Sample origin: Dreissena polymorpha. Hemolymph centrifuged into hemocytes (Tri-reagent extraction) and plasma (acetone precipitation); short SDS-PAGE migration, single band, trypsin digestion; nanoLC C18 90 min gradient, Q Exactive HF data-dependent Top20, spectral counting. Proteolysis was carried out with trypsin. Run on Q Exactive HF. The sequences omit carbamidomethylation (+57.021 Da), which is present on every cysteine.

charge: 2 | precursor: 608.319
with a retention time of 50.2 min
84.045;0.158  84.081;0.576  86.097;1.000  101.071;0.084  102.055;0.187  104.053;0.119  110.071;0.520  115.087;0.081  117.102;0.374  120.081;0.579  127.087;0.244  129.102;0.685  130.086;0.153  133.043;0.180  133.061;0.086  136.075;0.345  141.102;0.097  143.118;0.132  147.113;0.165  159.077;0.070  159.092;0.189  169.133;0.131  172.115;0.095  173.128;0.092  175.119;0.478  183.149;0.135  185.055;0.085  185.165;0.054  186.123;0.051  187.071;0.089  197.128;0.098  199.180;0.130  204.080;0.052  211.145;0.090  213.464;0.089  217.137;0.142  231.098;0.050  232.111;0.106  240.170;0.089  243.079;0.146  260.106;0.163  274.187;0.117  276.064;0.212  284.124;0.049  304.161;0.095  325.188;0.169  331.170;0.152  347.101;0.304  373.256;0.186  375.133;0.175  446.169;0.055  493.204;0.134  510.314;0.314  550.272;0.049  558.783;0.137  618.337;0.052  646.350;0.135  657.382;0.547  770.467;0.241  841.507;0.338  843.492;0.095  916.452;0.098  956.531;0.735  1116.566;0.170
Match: VCDALFHVVR [99%]
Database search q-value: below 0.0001
Protein: Obg-like ATPase 1 (DPMN_128752, A0A9D4H1F8)
Observed mass: 1214.623 Da
Order not fixed by the main ion series: none
Assigned peaks:
84.045;0.158 [?]  84.081;0.576 [?]  86.097;1.000 [L/I immonium]  101.071;0.084 [?]  102.055;0.187 [?]  104.053;0.119 [?]  110.071;0.520 [H immonium]  115.087;0.081 [?]  117.102;0.374 [?]  120.081;0.579 [F immonium]  127.087;0.244 [?]  129.102;0.685 [?]  130.086;0.153 [?]  133.043;0.180 [C(cam) immonium]  133.061;0.086 [?]  136.075;0.345 [?]  141.102;0.097 [?]  143.118;0.132 [?]  147.113;0.165 [?]  159.077;0.070 [int(DA-CO)]  159.092;0.189 [?]  169.133;0.131 [?]  172.115;0.095 [?]  173.128;0.092 [?]  175.119;0.478 [y1]  183.149;0.135 [?]  185.055;0.085 [?]  185.165;0.054 [?]  186.123;0.051 [?]  187.071;0.089 [int(DA)]  197.128;0.098 [?]  199.180;0.130 [?]  204.080;0.052 [?]  211.145;0.090 [?]  213.464;0.089 [?]  217.137;0.142 [?]  231.098;0.050 [?]  232.111;0.106 [a2]  240.170;0.089 [?]  243.079;0.146 [?]  260.106;0.163 [b2]  274.187;0.117 [y2]  276.064;0.212 [int(CD)]  284.124;0.049 [?]  304.161;0.095 [?]  325.188;0.169 [?]  331.170;0.152 [?]  347.101;0.304 [int(CDA)]  373.256;0.186 [y3]  375.133;0.175 [b3]  446.169;0.055 [b4]  493.204;0.134 [?]  510.314;0.314 [y4]  550.272;0.049 [y9-NH3(2+)]  558.783;0.137 [y9(2+)]  618.337;0.052 [?]  646.350;0.135 [?]  657.382;0.547 [y5]  770.467;0.241 [y6]  841.507;0.338 [y7]  843.492;0.095 [?]  916.452;0.098 [?]  956.531;0.735 [y8]  1116.566;0.170 [y9]